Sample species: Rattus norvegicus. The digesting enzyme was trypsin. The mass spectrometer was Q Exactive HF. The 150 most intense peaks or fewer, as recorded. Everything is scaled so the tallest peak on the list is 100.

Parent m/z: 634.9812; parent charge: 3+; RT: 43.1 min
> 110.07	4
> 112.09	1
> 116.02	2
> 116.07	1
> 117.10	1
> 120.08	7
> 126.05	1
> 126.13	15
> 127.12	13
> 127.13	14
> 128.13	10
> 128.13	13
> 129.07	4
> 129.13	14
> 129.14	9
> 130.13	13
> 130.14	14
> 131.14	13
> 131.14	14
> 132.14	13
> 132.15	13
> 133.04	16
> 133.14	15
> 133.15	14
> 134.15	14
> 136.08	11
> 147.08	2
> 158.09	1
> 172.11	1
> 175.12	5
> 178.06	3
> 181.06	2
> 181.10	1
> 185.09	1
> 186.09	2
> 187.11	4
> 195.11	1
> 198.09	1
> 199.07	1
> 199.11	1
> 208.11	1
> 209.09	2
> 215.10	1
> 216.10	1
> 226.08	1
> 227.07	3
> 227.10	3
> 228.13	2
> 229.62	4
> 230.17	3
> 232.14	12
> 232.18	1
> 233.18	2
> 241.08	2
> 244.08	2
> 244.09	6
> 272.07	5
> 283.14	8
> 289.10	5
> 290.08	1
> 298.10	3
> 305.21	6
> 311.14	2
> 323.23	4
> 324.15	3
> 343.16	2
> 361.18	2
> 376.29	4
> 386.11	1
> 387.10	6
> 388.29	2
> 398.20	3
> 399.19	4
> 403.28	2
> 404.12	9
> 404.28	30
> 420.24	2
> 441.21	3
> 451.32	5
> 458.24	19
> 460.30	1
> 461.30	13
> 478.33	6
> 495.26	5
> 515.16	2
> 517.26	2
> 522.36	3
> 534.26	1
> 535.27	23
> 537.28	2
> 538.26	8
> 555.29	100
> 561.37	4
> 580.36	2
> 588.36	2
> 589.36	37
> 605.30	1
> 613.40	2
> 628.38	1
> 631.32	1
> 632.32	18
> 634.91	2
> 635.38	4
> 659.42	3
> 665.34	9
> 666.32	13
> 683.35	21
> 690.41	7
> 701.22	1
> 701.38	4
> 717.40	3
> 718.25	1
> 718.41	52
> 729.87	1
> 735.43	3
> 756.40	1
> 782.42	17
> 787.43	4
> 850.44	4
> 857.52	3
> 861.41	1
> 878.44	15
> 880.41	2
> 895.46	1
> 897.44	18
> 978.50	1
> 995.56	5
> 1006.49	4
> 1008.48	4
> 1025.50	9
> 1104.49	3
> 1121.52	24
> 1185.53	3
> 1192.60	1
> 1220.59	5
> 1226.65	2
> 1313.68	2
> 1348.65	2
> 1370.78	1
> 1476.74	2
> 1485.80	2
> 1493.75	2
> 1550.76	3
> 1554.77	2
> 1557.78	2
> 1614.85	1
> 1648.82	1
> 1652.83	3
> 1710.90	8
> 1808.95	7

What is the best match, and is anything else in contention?
(tmtpro)-VGQEC(cam)QDVQPPEGR, 99%

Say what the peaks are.
555.29 is y5, 718.41 is b4, 589.36 is b3, 404.28 is b1, 1121.52 is b7, 683.35 is y6, 458.24 is y4, 897.44 is y8, 782.42 is y7, 133.04 is immonium C(cam), 133.14 is reporter, 126.13 is reporter, 878.44 is b5, 127.13 is reporter, 133.15 is reporter, 130.14 is reporter, 134.15 is reporter, 129.13 is reporter, 131.14 is reporter, 132.15 is reporter, 127.12 is reporter, 128.13 is reporter, 131.14 is reporter, 666.32 is y6-17, 132.14 is reporter, 130.13 is reporter, 461.30 is b2, 232.14 is y2, 128.13 is reporter, 129.14 is reporter, 404.12 is internal C(cam)QD, 665.34 is y6-18, 1025.50 is y9, 538.26 is y5-17, 690.41 is a4, 244.09 is internal QD, 305.21 is tag ion, 272.07 is internal EC(cam)-18, 175.12 is y1, 289.10 is internal C(cam)Q, 1220.59 is b8, 376.29 is a1, 850.44 is a5, 561.37 is a3, 1006.49 is b6, 701.38 is b4-17, 1008.48 is y9-17, 229.62 is y4^2, 187.11 is internal DV-28, 1185.53 is y10, 441.21 is y4-17, 227.10 is internal PE, 1104.49 is b7-17, 361.18 is y3, 537.28 is y5-18, 1348.65 is b9, 186.09 is internal GQ, 880.41 is y8-17, 209.09 is internal PE-18, 228.13 is internal VQ, 181.10 is y3^2, 199.11 is internal PE-28, 861.41 is b5-17, 290.08 is internal EC(cam), 158.09 is y1-17, 195.11 is internal PP, 215.10 is internal DV, 1192.60 is a8, 978.50 is a6, 112.09 is immonium R-17, 216.10 is internal QD-28

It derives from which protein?
Pleckstrin homology domain-containing family B member 1 (Plekhb1, Q9WU68), residues 58 to 71.

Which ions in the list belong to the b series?
b1, b2, b3, b4, b5, b6, b7, b8 and b9.

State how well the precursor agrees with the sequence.
With a calculated m/z of 634.9815, the error comes to -0.4 ppm.